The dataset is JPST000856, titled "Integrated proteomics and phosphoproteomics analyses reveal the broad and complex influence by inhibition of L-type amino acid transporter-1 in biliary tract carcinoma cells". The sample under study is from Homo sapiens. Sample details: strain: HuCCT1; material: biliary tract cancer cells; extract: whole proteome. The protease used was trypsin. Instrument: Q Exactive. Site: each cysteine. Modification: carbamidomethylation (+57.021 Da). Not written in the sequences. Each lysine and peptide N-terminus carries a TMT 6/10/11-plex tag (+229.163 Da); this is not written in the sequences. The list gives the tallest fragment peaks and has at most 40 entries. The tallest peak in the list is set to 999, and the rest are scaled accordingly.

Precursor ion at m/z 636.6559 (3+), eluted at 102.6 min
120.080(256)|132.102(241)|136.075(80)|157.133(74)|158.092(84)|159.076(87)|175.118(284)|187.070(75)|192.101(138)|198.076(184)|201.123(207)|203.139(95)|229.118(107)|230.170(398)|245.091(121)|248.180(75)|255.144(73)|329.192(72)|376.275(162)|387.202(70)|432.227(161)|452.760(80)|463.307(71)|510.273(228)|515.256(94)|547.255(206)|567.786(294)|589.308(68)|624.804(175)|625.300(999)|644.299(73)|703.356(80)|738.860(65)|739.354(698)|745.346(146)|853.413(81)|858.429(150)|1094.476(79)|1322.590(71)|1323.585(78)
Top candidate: SDN[Deamidated]KDDDIDIDAI
P(correct): 99%
Other contenders: nothing close
Formula: C74[13C]8H132N16[15N]2O33; Precursor error: +2.4 ppm; Backbone bonds with an ion: 9 of 12; Protein's organism: Homo sapiens; Order not fixed by the main ion series: S1-D2, I8-D9, I10-D11
Fragment matches: 132.10 -> y1 | 159.08 -> int DA-CO | 187.07 -> int DA | 201.12 -> int DI-CO | 203.14 -> y2 | 229.12 -> int DI | 230.17 -> tag ion | 432.23 -> b2 | 452.76 -> b4²⁺ | 510.27 -> b5²⁺ | 547.26 -> b3 | 567.79 -> b6²⁺ | 625.30 -> b7²⁺ | 738.86 -> y11²⁺ | 739.35 -> b9²⁺ | 853.41 -> b11²⁺